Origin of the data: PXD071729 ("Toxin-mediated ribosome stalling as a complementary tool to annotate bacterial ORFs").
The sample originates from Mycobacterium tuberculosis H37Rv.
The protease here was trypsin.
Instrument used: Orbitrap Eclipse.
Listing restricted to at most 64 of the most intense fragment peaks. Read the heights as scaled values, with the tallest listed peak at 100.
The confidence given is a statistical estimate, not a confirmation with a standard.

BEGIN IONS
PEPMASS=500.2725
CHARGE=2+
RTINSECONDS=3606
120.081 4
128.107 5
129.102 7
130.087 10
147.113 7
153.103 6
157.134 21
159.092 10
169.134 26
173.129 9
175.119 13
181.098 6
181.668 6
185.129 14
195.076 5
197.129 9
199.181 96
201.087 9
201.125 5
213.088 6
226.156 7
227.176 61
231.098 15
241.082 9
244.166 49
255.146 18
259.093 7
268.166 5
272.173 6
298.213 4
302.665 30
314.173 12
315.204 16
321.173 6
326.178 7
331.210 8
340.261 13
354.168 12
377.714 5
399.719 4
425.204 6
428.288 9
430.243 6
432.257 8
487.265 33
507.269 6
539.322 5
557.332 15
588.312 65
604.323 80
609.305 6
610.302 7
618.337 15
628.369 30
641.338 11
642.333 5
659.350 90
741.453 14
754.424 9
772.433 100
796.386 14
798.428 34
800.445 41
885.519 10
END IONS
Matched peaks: 129.102: y1-H2O; 130.087: y1-NH3; 147.113: y1; 226.156: y2-H2O; 231.098: a2; 241.082: b2-H2O; 244.166: y2; 259.093: b2; 315.204: y3; 354.168: b3-H2O; 425.204: b4-H2O; 428.288: y4; 539.322: y5-H2O; 557.332: y5; 628.369: y6; 741.453: y7
What it could be:
  EELAELAPK, probability 99%
Mods: none | Formula: C44H74N10O16 | Precursor mass error: +2.0 ppm | Share of listed intensity explained: 18% | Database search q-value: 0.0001 | Taxon: Mycobacterium tuberculosis
Probably co-isolated: LLLATGSAPR/2 at m/z 499.80, with 175.119: y1; 227.176: b2; 272.173: y2; 340.261: b3; 430.243: y4; 487.265: y5; 588.312: y6; 659.350: y7; 772.433: y8; 885.519: y9